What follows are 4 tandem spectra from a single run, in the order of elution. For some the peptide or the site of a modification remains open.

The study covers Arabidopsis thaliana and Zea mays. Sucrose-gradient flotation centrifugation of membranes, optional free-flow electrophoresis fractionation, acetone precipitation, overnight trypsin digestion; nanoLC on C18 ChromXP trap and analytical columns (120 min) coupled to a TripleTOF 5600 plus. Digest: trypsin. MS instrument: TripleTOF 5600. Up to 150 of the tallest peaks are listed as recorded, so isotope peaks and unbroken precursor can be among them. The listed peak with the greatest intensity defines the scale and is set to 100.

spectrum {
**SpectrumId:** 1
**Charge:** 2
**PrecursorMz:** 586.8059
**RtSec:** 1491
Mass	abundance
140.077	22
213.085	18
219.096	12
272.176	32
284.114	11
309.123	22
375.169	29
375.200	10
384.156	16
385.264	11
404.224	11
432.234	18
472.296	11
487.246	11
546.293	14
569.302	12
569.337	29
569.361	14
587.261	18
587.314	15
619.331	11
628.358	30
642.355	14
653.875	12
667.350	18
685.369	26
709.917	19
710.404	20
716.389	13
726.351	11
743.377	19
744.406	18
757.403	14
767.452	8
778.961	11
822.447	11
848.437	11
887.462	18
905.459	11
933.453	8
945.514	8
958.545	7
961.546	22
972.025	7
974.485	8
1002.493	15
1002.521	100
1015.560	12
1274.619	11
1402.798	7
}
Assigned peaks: -
Leading candidate: no reliable match

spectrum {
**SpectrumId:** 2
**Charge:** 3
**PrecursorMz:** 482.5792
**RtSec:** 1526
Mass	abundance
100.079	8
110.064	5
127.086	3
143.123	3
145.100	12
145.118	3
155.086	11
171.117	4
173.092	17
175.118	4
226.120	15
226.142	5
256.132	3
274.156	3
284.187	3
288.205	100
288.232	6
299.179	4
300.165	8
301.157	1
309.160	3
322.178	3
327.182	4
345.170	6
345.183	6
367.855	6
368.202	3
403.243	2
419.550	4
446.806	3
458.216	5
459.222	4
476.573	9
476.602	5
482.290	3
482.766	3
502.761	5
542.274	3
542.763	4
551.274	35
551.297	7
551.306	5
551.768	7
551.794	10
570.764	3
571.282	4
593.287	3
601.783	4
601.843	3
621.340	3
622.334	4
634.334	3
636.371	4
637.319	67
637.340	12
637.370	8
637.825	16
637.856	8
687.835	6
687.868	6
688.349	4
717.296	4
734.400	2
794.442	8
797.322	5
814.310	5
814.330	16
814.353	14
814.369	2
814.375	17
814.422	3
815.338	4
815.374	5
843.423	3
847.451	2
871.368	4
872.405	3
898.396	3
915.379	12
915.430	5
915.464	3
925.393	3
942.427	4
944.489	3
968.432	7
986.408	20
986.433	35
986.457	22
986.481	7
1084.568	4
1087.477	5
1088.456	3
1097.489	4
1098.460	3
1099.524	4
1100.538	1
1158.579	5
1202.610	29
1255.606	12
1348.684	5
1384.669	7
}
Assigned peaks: {"175.118": "y1+", "288.205": "y2+", "403.243": "y3+", "502.761": "y8++", "551.274": "y9++", "1202.610": "y10+", "601.783": "y10++", "637.319": "y11++", "687.835": "y12++", "173.092": "b2+", "345.183": "b4+", "571.282": "y4-H2O+", "843.423": "y6-NH3+", "986.481": "y8-H2O+", "542.274": "y9-H2O++", "542.763": "y9-NH3++", "593.287": "y10-NH3++", "1255.606": "y11-H2O+", "155.086": "b2-H2O+", "226.120": "b3-H2O+", "570.764": "b11-H2O++", "145.100": "a2+", "476.573": "precursor-H2O+++", "458.216": "internal-DRW", "551.768": "y9++ 13C", "637.825": "y11++ 13C"}
Leading candidate: ATATPSGDRWDIR (0.90)
Modifications: none; Explained intensity: 47%; Cleavages seen: 8 of 12; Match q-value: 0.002

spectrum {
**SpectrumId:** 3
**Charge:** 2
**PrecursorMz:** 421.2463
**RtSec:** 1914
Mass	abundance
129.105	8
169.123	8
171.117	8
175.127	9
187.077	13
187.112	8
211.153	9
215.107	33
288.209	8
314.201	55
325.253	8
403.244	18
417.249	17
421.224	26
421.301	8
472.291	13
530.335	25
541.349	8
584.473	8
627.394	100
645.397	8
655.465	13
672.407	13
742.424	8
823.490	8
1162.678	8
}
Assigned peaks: {"288.209": "y2+", "417.249": "y3+", "530.335": "y4+", "627.394": "y5+", "314.201": "y5++", "742.424": "y6+", "215.107": "b2+", "187.112": "a2+"}
Leading candidate: VDPLELR (0.95)
Modifications: none; Explained intensity: 57%; Cleavages seen: 5 of 6; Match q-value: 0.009

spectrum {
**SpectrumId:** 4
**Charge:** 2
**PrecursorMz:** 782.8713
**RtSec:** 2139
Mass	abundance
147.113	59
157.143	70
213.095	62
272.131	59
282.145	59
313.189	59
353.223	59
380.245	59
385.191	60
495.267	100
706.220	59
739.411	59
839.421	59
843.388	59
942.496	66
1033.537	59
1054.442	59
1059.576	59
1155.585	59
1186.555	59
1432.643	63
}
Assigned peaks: -
Leading candidate: unidentified